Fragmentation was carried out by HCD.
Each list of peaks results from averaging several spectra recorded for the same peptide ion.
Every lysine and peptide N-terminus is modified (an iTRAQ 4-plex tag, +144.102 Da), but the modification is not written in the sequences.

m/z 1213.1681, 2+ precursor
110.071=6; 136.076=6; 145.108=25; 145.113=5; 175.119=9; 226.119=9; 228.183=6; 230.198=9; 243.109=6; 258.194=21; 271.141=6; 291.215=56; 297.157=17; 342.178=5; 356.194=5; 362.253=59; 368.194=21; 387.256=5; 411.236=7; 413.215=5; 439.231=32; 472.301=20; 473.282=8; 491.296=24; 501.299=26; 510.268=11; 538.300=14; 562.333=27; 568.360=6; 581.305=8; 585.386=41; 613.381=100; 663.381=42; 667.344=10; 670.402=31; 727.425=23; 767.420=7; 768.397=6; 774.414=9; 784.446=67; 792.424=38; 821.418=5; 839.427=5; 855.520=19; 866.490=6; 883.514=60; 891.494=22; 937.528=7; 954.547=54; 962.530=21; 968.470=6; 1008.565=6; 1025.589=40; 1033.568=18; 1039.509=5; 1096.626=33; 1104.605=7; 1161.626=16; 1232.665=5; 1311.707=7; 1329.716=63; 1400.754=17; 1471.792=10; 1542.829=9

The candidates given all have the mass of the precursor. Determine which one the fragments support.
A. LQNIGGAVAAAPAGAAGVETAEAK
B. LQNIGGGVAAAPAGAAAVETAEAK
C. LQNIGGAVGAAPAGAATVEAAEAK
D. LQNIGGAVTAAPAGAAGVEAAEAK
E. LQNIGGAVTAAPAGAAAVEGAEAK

Pick B, LQNIGGGVAAAPAGAAAVETAEAK. b and y ions matched to peaks: 11 for A, 25 for B, 19 for C, 8 for D and 8 for E.

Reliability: high
Marked peaks: tag ion (145.108); PAG internal (226.119); a1+ (230.198); QN internal (243.109); b1+ (258.194); GGGV internal (271.141); y1+ (291.215); APAG internal (297.157); NIGG internal (342.178); QNI internal (356.194); y2+ (362.253); PAGAA internal (368.194); QNIG internal (413.215); PAGAAA internal (439.231); a3+ (472.301); y3-H2O+ (473.282); y3+ (491.296); y4+ (562.333); a4+ (585.386); b4+ (613.381); y5+ (663.381); b5+ (670.402); b6+ (727.425); b7-NH3+ (767.420); y6-H2O+ (774.414); b7+ (784.446); y6+ (792.424); a8+ (855.520); b8-NH3+ (866.490); b8+ (883.514); y7+ (891.494); b9-NH3+ (937.528); b9+ (954.547); y8+ (962.530); b10-NH3+ (1008.565); b10+ (1025.589); y9+ (1033.568); b11+ (1096.626); y10+ (1104.605); y11+ (1161.626); y12+ (1232.665); y13-H2O+ (1311.707); y13+ (1329.716); y14+ (1400.754); y15+ (1471.792); y16+ (1542.829)